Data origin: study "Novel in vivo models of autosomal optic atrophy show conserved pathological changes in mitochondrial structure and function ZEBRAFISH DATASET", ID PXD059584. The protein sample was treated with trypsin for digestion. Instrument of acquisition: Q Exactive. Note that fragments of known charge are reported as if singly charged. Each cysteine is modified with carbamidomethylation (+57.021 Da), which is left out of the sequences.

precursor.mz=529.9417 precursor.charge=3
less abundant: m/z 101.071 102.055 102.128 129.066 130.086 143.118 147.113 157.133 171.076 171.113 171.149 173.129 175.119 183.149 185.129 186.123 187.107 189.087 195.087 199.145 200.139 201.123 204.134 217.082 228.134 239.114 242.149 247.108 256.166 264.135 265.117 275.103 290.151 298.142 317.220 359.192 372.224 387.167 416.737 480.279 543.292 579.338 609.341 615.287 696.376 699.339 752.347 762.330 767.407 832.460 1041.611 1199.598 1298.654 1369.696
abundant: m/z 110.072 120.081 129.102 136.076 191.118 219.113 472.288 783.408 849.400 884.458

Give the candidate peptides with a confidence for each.
AFAVDSLTSSHPLSR (0.99)

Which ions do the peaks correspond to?
y1: 175.119
y4: 472.288
y5: 609.341
y6: 696.376
y7: 783.408
y8: 884.458
y11: 1199.598
y12: 1298.654
y13: 1369.696
b2: 219.113
b3: 290.151
y4-NH3²⁺: 228.134
a2: 191.118
internal AV-CO: 143.118
internal TS-H2O: 171.076
internal AV: 171.113
internal SL-CO: 173.129
internal TS: 189.087
internal SL: 201.123
immonium H: 110.072
immonium F: 120.081

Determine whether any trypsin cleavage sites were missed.
No site was missed.

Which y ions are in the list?
y1, y4, y5, y6, y7, y8, y11, y12 and y13.

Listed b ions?
b2 and b3.

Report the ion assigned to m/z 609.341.
m/z 609.341 represents y5, namely the last 5 residues (HPLSR), charge 1+.